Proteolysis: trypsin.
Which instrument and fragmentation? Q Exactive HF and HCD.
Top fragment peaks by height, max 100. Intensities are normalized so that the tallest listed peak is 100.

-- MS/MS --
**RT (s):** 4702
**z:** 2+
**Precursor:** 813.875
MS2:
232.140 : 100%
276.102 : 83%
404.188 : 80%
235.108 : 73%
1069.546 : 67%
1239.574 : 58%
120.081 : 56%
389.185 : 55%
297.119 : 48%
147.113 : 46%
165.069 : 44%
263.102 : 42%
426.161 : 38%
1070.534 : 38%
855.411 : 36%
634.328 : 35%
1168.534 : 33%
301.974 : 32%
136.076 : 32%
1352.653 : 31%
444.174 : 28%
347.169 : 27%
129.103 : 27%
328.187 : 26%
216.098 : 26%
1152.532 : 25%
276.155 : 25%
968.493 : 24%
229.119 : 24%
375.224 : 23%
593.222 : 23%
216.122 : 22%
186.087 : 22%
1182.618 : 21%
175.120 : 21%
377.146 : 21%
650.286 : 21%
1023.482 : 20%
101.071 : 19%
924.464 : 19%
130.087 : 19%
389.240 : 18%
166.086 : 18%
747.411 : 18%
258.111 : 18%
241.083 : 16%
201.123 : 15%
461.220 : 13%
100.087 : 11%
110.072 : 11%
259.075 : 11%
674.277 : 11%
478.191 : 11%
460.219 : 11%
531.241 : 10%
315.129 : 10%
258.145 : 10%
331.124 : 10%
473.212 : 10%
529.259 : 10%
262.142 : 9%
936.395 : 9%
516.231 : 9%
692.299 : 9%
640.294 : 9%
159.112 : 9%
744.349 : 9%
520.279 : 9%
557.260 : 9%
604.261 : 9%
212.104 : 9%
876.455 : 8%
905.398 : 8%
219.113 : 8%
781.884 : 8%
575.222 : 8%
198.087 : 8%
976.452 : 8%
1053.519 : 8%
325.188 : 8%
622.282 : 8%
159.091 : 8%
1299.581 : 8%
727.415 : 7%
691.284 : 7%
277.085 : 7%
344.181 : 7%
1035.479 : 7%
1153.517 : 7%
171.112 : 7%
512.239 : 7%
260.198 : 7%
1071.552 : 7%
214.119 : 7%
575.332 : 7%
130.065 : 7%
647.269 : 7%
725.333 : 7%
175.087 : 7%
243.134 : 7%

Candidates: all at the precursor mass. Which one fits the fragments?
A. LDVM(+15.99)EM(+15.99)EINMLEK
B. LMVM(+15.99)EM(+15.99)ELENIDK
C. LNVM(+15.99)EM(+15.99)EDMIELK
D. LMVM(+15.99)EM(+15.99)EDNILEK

Choice A, LDVM(+15.99)EM(+15.99)EINMLEK.

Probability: 0.99
Annotation: 147.113 y_1, 276.155 y_2, 389.240 y_3, 520.279 y_4, 634.328 y_5, 747.411 y_6, 876.455 y_7, 1023.482 y_8, 512.239 y_8²⁺, 1152.532 y_9, 1299.581 y_10, 650.286 y_10²⁺, 229.119 b_2, 328.187 b_3, 604.261 b_5, 129.103 y_1-H2O, 130.087 y_1-NH3, 258.145 y_2-H2O, 201.123 a_2
Likely co-fragmented peptide: M(+15.99)QLADESFDTVLDK [z=2] - 262.142 y_2, 276.102 b_2, 375.224 y_3, 389.185 b_3, 460.219 b_4, 924.464 y_8, 1053.519 y_9, 1168.534 y_10, 1239.574 y_11, 1352.653 y_12